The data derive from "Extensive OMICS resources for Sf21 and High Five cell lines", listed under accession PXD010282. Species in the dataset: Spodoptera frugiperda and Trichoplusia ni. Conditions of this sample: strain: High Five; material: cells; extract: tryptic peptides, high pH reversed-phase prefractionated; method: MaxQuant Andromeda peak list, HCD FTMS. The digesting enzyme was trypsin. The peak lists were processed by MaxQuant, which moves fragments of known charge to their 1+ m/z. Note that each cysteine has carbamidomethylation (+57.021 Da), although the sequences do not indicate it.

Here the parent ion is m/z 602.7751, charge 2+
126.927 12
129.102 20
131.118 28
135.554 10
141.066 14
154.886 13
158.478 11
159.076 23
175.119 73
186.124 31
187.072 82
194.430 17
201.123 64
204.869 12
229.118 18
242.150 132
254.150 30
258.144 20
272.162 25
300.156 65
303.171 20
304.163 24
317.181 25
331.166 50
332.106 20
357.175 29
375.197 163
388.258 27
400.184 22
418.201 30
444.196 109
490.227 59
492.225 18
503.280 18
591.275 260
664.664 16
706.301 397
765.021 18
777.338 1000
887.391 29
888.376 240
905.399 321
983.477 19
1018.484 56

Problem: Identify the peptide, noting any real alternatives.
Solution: ADLQADTDAER
Certainty: 0.99

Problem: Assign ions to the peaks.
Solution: 175.119 = y1, 304.163 = y2, 375.197 = y3, 490.227 = y4, 591.275 = y5, 706.301 = y6, 777.338 = y7, 905.399 = y8, 1018.484 = y9, 187.072 = b2, 300.156 = b3, 887.391 = y8-H2O, 888.376 = y8-NH3, 444.196 = y8-H2O 2+, 159.076 = a2, 272.162 = a3, 201.123 = int. DL-CO, 229.118 = int. DL, 242.150 = int. LQ, 357.175 = int. DLQ

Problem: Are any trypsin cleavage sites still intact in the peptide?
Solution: No site was missed.

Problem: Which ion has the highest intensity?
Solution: m/z 777.338: y7, the last 7 residues (ADTDAER), charge 1+.

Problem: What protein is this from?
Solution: Small ribosomal subunit protein eS1 (Q95V35, Spodoptera frugiperda), residues 72 to 82.

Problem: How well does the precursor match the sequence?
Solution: With a calculated m/z of 602.7757, the error comes to -0.9 ppm.